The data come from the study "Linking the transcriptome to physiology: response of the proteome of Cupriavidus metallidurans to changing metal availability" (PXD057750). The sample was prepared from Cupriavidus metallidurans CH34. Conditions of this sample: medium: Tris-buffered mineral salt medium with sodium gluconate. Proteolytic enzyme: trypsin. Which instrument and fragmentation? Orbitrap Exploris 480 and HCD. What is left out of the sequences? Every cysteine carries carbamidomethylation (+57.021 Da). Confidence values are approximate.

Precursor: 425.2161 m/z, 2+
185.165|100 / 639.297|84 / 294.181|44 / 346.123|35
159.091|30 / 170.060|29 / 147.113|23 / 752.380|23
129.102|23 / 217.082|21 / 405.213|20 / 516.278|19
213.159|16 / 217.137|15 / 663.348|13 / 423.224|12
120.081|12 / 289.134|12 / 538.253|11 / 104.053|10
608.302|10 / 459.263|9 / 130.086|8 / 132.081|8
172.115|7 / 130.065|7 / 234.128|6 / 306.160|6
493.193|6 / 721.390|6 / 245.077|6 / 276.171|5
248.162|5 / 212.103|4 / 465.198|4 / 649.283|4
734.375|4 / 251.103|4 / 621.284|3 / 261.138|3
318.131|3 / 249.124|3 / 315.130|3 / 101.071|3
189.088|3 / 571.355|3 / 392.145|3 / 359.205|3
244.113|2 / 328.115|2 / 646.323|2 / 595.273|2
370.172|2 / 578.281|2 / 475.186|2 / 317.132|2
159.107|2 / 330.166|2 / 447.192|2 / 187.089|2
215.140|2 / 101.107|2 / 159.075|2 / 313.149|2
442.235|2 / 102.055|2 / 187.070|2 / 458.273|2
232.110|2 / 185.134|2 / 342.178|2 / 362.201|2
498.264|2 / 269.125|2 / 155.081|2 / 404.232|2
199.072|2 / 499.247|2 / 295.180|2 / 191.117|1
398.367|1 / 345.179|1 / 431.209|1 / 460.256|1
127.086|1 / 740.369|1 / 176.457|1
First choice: WFGPNTK
ID confidence: near certain, 99%
Also possible: -
Calculated monoisotopic mass: 848.4181 Da
Matched intensity: 21%
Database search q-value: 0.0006
Protein: Amino-acid-binding periplasmic abc transporter protein (Rmet_0690, Q1LQK0)
Position in protein: 260-266
Species: Cupriavidus metallidurans
Observed mass: 848.418 Da
Residues whose order the peaks leave open: none
Assigned peaks: 159.091 = immonium W, 147.113 = y1, 129.102 = y1-18, 516.278 = y5, 663.348 = y6, 120.081 = immonium F, 459.263 = y4, 130.086 = y1-17, 306.160 = a2, 248.162 = y2, 646.323 = y6-17, 101.107 = immonium K, 442.235 = y4-17, 362.201 = y3, 498.264 = y5-18, 499.247 = y5-17, 345.179 = y3-17